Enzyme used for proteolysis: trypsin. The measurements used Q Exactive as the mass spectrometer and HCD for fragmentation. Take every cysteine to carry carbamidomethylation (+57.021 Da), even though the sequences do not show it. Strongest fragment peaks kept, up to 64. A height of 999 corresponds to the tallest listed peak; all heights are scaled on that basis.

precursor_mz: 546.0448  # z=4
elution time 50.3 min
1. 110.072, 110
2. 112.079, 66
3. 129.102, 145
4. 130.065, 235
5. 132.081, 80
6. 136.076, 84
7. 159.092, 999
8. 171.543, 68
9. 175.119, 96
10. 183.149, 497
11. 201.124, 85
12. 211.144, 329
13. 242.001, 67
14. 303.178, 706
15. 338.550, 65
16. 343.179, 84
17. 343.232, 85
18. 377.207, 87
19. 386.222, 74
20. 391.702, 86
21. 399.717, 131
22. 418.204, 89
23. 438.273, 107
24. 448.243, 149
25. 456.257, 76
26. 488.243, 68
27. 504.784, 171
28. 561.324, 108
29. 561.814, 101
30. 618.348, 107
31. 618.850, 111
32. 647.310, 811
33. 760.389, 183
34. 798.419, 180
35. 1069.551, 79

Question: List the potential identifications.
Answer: {"AKHNYALPIINWLTQDQR": 0.99}

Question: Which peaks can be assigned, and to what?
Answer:
  110.072 imm(H)
  136.076 imm(Y)
  159.092 imm(W)
  175.119 y1
  183.149 int LP-CO
  211.144 int LP
  303.178 y2
  399.717 b7 2+
  418.204 y3
  438.273 int PIIN
  448.243 b8 2+
  504.784 b9 2+
  561.324 b10 2+
  618.348 b11 2+
  618.850 b11 2+ isotope
  647.310 y5
  760.389 y6
  798.419 b7